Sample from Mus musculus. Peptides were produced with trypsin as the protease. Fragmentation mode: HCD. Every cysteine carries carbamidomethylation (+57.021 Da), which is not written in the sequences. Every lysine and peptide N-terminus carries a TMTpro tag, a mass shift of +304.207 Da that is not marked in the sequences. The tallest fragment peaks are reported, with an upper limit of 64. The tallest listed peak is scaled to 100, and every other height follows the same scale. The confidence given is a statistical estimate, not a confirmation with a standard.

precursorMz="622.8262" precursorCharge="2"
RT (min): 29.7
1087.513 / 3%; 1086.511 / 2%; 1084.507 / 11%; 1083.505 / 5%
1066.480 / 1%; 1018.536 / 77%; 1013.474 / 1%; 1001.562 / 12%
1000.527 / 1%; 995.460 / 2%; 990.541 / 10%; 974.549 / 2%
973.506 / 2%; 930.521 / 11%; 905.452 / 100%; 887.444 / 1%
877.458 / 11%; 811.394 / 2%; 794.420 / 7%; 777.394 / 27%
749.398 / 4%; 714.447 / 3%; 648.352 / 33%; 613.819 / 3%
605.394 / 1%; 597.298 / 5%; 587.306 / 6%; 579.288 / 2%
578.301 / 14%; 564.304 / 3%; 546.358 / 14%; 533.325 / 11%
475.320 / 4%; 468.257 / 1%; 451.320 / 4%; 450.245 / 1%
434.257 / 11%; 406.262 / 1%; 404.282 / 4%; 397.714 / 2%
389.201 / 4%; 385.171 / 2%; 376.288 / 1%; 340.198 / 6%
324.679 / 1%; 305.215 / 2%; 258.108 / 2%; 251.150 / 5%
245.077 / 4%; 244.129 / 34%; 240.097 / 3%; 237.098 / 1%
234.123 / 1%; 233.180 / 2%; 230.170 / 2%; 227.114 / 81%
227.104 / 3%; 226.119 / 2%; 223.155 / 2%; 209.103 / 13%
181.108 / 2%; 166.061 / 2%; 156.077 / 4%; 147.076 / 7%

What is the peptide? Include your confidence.
EVDEQIHA (almost certain)

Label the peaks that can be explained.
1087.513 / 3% [unknown]; 1086.511 / 2% [unknown]; 1084.507 / 11% [unknown]; 1083.505 / 5% [unknown]
1066.480 / 1% [unknown]; 1018.536 / 77% [b6]; 1013.474 / 1% [unknown]; 1001.562 / 12% [unknown]
1000.527 / 1% [b6-18]; 995.460 / 2% [unknown]; 990.541 / 10% [a6]; 974.549 / 2% [unknown]
973.506 / 2% [unknown]; 930.521 / 11% [unknown]; 905.452 / 100% [b5]; 887.444 / 1% [b5-18]
877.458 / 11% [a5]; 811.394 / 2% [y7]; 794.420 / 7% [unknown]; 777.394 / 27% [b4]
749.398 / 4% [a4]; 714.447 / 3% [unknown]; 648.352 / 33% [b3]; 613.819 / 3% [parent-18^2]
605.394 / 1% [unknown]; 597.298 / 5% [y5]; 587.306 / 6% [unknown]; 579.288 / 2% [y5-18]
578.301 / 14% [b7^2]; 564.304 / 3% [unknown]; 546.358 / 14% [unknown]; 533.325 / 11% [b2]
475.320 / 4% [unknown]; 468.257 / 1% [y4]; 451.320 / 4% [unknown]; 450.245 / 1% [y4-18]
434.257 / 11% [b1]; 406.262 / 1% [a1]; 404.282 / 4% [unknown]; 397.714 / 2% [unknown]
389.201 / 4% [unknown]; 385.171 / 2% [unknown]; 376.288 / 1% [unknown]; 340.198 / 6% [y3]
324.679 / 1% [unknown]; 305.215 / 2% [intact tag]; 258.108 / 2% [EQ internal]; 251.150 / 5% [IH internal]
245.077 / 4% [DE internal]; 244.129 / 34% [unknown]; 240.097 / 3% [EQ-18 internal]; 237.098 / 1% [unknown]
234.123 / 1% [unknown]; 233.180 / 2% [unknown]; 230.170 / 2% [unknown]; 227.114 / 81% [y2]
227.104 / 3% [unknown]; 226.119 / 2% [y4-17^2]; 223.155 / 2% [IH-28 internal]; 209.103 / 13% [y2-18]
181.108 / 2% [unknown]; 166.061 / 2% [unknown]; 156.077 / 4% [unknown]; 147.076 / 7% [unknown]

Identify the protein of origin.
Small G protein signaling modulator 1 (Sgsm1, Q8BPQ7), residues 590 to 597.

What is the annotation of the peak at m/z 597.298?
For m/z 597.298, the assignment is y5: the last 5 residues (EQIHA), charge 1+.

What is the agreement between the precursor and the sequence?
By calculation the m/z is 622.8257, which means an error of +0.7 ppm.

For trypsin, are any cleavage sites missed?
It has none.